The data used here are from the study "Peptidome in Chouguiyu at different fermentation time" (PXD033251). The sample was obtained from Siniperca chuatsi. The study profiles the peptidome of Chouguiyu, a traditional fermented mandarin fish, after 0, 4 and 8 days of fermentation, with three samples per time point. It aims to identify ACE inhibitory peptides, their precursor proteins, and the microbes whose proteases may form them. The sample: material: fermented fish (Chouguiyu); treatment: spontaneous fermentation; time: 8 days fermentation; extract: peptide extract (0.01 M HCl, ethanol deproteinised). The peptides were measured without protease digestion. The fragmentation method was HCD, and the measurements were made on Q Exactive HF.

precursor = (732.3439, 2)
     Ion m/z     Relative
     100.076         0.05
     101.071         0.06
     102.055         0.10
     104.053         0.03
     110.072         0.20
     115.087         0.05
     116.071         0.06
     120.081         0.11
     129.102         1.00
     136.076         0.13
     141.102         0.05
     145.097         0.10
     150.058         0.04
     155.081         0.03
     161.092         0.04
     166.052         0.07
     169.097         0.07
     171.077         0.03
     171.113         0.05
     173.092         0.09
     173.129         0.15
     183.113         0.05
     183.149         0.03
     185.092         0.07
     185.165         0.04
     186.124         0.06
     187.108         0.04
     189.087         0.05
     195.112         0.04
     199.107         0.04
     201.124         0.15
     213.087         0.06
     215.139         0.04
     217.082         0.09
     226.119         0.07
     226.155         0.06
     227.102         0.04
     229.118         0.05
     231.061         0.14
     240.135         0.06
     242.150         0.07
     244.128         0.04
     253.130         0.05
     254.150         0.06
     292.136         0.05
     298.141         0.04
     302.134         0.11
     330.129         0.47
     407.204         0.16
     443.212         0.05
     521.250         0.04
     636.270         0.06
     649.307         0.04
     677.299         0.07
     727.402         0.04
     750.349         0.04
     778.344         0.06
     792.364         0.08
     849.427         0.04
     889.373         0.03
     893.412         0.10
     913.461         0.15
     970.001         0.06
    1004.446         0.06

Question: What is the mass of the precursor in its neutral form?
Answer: The expression (m/z − 1.00728) × 2 evaluates to 1462.673 Da.

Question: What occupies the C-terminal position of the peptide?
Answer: That is proline (P).

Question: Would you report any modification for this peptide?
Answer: Nope.

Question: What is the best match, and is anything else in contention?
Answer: DDVIQTGVDNPGHP
Posterior probability: 99%
Not ruled out: none

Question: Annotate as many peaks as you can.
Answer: y1 = 116.07 | y2 = 253.13 | y4 = 407.20 | y5 = 521.25 | y6 = 636.27 | y8 = 792.36 | y9 = 893.41 | b2 = 231.06 | b3 = 330.13 | b4 = 443.21 | y10-17 = 1004.45 | a3 = 302.13 | immonium Q = 101.07 | immonium H = 110.07

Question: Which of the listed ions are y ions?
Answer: y1, y2, y4, y5, y6, y8 and y9.

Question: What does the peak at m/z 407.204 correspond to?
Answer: The ion at m/z 407.204 is y4, corresponding to the last 4 residues (PGHP), charge 1+.